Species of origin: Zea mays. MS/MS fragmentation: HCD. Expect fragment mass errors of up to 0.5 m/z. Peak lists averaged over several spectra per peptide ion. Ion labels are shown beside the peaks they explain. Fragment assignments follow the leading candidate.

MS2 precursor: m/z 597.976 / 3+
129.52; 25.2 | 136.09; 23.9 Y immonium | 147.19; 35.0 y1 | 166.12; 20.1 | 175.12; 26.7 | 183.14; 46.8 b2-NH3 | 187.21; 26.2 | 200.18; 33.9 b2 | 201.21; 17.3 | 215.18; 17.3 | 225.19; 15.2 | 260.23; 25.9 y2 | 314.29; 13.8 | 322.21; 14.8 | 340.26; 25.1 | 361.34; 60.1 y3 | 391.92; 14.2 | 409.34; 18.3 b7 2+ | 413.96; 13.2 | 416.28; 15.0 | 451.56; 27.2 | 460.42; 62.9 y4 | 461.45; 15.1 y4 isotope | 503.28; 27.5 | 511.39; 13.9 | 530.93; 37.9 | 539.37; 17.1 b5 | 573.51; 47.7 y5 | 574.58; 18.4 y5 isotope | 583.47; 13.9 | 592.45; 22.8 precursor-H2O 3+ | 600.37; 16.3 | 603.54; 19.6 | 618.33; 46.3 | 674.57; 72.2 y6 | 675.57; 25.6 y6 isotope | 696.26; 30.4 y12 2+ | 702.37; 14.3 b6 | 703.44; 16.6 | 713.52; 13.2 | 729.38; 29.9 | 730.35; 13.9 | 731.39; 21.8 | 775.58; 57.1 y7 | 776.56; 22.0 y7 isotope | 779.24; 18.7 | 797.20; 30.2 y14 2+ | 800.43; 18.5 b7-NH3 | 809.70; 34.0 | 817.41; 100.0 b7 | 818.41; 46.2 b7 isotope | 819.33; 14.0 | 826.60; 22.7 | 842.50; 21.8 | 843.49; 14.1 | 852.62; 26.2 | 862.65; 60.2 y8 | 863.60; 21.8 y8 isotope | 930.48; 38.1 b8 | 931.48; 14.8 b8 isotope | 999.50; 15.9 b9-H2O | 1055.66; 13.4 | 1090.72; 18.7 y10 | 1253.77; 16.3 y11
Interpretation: AQDSHYDISTTIVTLK (0.99)
Modified residues: none | Chemical formula: C78H126N20O28 | Calculated mass: 1790.9050 Da | Bond coverage: 13 of 15 | Residues the ladder does not order: A1-Q2, D3-S4